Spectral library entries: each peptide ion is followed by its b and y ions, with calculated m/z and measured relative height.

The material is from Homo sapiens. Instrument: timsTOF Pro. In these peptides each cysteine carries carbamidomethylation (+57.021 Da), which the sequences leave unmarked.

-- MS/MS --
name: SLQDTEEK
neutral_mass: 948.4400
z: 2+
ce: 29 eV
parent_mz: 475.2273
m/z|Abund [%]|label
276.155|11.5|y2
405.198|16.4|y3
506.246|28.1|y4
621.273|57.0|y5
749.331|100.0|y6

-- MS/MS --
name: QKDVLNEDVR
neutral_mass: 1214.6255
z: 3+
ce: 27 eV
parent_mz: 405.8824
m/z|Abund [%]|label
274.187|71.5|y2
372.188|74.6|b3
389.214|7.7|y3
471.256|67.7|b4
518.257|65.4|y4
544.291|59.2|y9^2
632.300|83.8|y5
844.452|100.0|y7

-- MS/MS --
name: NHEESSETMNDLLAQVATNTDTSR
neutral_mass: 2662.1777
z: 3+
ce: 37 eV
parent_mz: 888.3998
m/z|Abund [%]|label
262.151|20.3|y2
363.199|23.9|y3
381.152|23.5|b3
478.226|28.1|y4
482.738|31.6|y9^2
546.768|47.4|y10^2
579.273|34.7|y5
582.286|49.5|y11^2
597.226|25.6|b5
637.733|58.6|b11^2
693.316|37.5|y6
694.275|51.2|b12^2
750.817|100.0|b13^2
786.336|30.9|b14^2
794.364|23.2|y7
813.301|10.5|b7
850.365|32.3|b15^2
865.401|37.9|y8
899.899|37.9|b16^2
914.349|28.4|b8
925.949|48.1|y17^2
935.418|27.4|b17^2
964.469|40.7|y9
1045.389|10.5|b9
1077.503|10.9|y20^2
1092.528|15.8|y10
1093.487|29.5|b20^2
1159.432|26.0|b10
1163.565|14.4|y11
1274.459|28.4|b11
1276.649|11.9|y12
1387.543|15.4|b12
1389.733|13.0|y13
1571.664|15.4|b14

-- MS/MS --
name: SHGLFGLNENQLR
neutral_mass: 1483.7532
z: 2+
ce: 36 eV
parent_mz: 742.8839
m/z|Abund [%]|label
225.098|34.5|b2
282.120|39.1|b3
395.204|51.2|b4
542.272|100.0|b5
712.378|50.0|b7
773.390|33.9|y6
886.474|28.7|y7
943.496|46.6|y8
1090.564|62.6|y9
1260.670|27.0|y11

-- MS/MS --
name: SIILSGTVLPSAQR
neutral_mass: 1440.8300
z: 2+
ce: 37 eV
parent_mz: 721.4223
m/z|Abund [%]|label
314.207|35.3|b3
374.215|9.1|y3
427.292|17.3|b4
461.247|11.2|y4
514.324|18.0|b5
558.299|100.0|y5
571.345|7.6|b6
671.383|58.8|y6
672.393|19.4|b7
770.452|50.9|y7
771.461|13.6|b8
871.500|17.0|y8
884.545|8.6|b9
928.521|92.0|y9
1015.553|88.0|y10
1128.637|45.6|y11
1241.721|16.1|y12

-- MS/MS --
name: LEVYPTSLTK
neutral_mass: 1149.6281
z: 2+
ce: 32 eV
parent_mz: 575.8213
m/z|Abund [%]|label
243.134|20.9|b2
342.202|9.1|b3
361.245|3.9|y3
448.277|10.8|y4
505.266|10.2|b4
549.324|14.0|y5
646.377|100.0|y6
790.398|10.5|b7
809.440|36.9|y7
908.509|27.7|y8
1037.551|17.5|y9